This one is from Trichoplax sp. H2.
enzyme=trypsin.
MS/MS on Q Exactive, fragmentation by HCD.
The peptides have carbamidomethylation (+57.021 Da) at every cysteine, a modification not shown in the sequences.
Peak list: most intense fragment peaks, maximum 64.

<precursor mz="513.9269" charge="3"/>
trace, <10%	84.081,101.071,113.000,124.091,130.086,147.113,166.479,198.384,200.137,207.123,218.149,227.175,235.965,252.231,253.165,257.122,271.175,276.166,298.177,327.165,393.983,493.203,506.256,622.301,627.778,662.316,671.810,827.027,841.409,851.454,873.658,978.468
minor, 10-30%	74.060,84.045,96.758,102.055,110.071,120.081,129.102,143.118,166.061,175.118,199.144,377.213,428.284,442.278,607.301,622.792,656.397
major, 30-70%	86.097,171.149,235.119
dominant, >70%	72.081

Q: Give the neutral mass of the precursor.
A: A neutral mass of 1538.759 Da follows from (m/z − 1.00728) × 3.

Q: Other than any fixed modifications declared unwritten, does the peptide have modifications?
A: No.

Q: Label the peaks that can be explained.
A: {"y(1)": 175.118, "y(2)": 276.166, "y(3)": 377.213, "y(4)": 506.256, "y(5)": 607.301, "y(8)": 978.468, "y(10)++": 622.792, "b(2)": 199.144, "y(11)-H2O++": 662.316, "a(2)": 171.149, "internal PH-CO": 207.123, "internal PH": 235.119, "internal PHEE": 493.203, "immonium V": 72.081, "immonium T": 74.060, "immonium E-H2O": 84.045, "immonium L/I": 86.097, "immonium E": 102.055, "immonium H": 110.071}

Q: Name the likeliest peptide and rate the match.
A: VVPHEELETETTR
Probability correct: 99%
Lower-ranked matches: none found

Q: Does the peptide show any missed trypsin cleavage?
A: Zero.

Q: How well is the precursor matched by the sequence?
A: Theoretical m/z 513.9265; mass error +0.8 ppm.